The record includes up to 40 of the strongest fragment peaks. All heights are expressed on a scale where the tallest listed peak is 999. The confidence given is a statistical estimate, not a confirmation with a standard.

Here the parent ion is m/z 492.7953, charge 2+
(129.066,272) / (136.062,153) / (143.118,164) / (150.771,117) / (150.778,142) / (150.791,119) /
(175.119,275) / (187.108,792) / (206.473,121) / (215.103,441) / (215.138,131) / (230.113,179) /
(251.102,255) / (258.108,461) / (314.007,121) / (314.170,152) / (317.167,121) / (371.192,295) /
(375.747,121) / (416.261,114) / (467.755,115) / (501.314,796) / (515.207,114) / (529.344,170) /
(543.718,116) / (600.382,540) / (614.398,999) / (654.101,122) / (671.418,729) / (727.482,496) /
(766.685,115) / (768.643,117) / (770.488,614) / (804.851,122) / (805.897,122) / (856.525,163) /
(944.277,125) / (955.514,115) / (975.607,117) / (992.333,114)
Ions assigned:
- 175.119: y1+
- 501.314: y4+
- 614.398: y5+
- 727.482: y6+
- 856.525: y7+
- 129.066: b2+
- 258.108: b3+
- 371.192: b4+
- 230.113: a3+
Candidates, best first:
- AGELINVLR | 0.95
Chemical formula: C43H77N13O13
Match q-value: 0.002
Protein match: RNA helicase (CHLRE_12g539100v5, A0A2K3D5D3)
Protein's organism: Chlamydomonas reinhardtii
Precursor neutral mass: 983.576 Da
Probable second peptide in the scan: DVVAALQLR, charge 2, m/z 492.80; its peaks: b2+ 215.103, b3+ 314.170, y3+ 416.261, y4+ 529.344, y5+ 600.382, y6+ 671.418, y7+ 770.488

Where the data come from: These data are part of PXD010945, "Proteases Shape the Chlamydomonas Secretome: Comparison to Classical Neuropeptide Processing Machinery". The sample comes from Chlamydomonas reinhardtii. Experimental condition: material: soluble secretome of mating gametes; extract: SDS-PAGE gel slice, tryptic digest. enzyme=trypsin. The instrument in this experiment was Orbitrap Fusion.